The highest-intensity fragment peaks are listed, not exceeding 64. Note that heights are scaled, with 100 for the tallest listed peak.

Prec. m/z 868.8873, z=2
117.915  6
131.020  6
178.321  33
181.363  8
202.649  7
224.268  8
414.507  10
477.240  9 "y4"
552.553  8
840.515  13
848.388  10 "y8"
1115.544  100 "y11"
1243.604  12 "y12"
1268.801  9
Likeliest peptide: GSSMMQPGLAGQDSTNR - probable, 90%
PTMs: none
Elemental formula: C67H113N23O27S2
Bond coverage: 4 of 16
Precursor neutral mass: 1735.760 Da

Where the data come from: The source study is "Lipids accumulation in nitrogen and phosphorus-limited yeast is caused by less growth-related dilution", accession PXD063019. Organisms in this study: Yarrowia lipolytica and Rhodotorula toruloides. Sample conditions: strain: IFO0880; material: cells; method: label-free data-dependent acquisition, Orbitrap Fusion Lumos. Protein cleavage by trypsin. Fragmentation | HCD.